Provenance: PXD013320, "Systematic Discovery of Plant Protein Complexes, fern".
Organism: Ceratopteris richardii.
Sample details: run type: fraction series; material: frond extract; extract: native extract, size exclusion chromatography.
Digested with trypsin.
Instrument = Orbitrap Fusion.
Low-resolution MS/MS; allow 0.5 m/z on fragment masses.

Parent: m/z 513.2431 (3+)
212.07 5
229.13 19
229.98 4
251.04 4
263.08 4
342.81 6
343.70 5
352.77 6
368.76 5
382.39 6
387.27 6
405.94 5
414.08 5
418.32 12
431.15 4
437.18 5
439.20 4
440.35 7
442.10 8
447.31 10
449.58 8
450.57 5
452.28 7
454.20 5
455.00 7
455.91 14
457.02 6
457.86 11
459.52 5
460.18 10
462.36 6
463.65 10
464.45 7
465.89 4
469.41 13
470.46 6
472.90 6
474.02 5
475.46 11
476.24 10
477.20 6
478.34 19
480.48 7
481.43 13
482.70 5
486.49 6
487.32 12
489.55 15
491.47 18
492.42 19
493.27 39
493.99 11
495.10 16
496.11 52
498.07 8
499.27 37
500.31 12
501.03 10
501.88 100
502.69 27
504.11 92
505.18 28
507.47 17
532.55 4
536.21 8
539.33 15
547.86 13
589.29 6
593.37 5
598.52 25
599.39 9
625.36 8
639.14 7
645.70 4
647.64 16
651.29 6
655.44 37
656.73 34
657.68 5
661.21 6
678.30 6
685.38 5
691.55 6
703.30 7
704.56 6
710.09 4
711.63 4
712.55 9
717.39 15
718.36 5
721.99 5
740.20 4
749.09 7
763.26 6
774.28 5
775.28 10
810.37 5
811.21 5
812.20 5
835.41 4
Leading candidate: NNNTALHYASGYGR - 0.99
Modified residues: none | Mass error: +0.3 ppm | Share of listed intensity explained: 16% | Bond coverage: 6 of 13 | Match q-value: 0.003
Matched peaks:
m/z 229.13: b2
m/z 452.28: y4
m/z 455.91: y8(2+) or b8-18(2+)
m/z 475.46: y13(3+)
m/z 491.47: b9-18(2+)
m/z 507.47: precursor-18(3+)
m/z 539.33: y5
m/z 547.86: y10(2+)
m/z 598.52: y11(2+)
m/z 655.44: y12(2+)
m/z 712.55: y13(2+)